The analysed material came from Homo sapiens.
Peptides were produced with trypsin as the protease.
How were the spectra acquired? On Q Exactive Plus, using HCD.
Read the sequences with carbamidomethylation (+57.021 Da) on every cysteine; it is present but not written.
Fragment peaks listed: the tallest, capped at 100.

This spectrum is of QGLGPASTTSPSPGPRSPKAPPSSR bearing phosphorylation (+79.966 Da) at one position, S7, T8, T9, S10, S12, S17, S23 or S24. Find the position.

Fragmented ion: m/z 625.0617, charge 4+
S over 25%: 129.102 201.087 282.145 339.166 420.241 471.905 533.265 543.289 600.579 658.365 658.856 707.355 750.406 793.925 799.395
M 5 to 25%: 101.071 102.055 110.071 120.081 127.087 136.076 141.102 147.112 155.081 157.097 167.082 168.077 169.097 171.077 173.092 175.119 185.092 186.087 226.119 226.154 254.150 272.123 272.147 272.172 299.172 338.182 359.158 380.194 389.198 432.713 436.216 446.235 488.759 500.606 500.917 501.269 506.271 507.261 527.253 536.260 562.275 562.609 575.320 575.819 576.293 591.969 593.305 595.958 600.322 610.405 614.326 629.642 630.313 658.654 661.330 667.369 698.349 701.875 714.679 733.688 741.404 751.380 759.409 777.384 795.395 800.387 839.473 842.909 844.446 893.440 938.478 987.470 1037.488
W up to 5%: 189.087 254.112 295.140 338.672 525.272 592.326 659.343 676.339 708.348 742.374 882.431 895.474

The modified residue is S17: QGLGPASTTSPSPGPRS(ph)PKAPPSSR. On the basis of y13^3 at 471.905, y11^2 at 630.313 and y13^2 at 707.355, the site that fits is S17, not S12. Modification at S17 explains y8^2 at 420.241, y5 at 543.289 and y6 at 614.326; modification at S23 does not. y13^3 at 471.905, y13^2 at 707.355 and y15^2 at 799.395 can be matched with the modification on S17, but not with it on S10.

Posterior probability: 0.98
Labelled peaks: 175.12 (y1) | 446.24 (y4) | 543.29 (y5) | 272.15 (y5^2) | 614.33 (y6) | 839.47 (y8) | 420.24 (y8^2) | 630.31 (y11^2) | 707.36 (y13^2) | 471.91 (y13^3) | 500.92 (y14^3) | 799.40 (y15^2) | 533.27 (y15^3) | 842.91 (y16^2) | 562.28 (y16^3) | 893.44 (y17^2) | 595.96 (y17^3) | 629.64 (y18^3) | 987.47 (y19^2) | 658.65 (y19^3) | 714.68 (y21^3) | 733.69 (y22^3) | 186.09 (b2) | 299.17 (b3) | 525.27 (y5-H2O) | 658.37 (y13-H3PO4^2) | 698.35 (y13-H2O^2) | 701.88 (y14-H3PO4^2) | 750.41 (y15-H3PO4^2) | 793.93 (y16-H3PO4^2) | 844.45 (y17-H3PO4^2) | 938.48 (y19-H3PO4^2) | 168.08 (b2-H2O) | 282.15 (b3-NH3) | 338.18 (b4-H2O) | 339.17 (b4-NH3) | 436.22 (b5-NH3) | 506.27 (b6-H2O) | 507.26 (b6-NH3) | 593.31 (b7-H2O) | 795.40 (b9-H2O) | 882.43 (b10-H2O) | 101.07 (a1) | 127.09 (GP-CO internal) | 141.10 (PA-CO internal) | 155.08 (GP internal) | 157.10 (SP-CO internal) | 167.08 (SP-H2O internal) | 169.10 (PA internal) | 171.08 (ST-H2O internal) | 185.09 (SP internal) | 189.09 (ST internal) | 226.12 (GPA internal) | 226.15 (PK internal) | 254.11 (SPS-H2O internal) | 272.12 (SPS internal) | 562.61 (y16^3+i)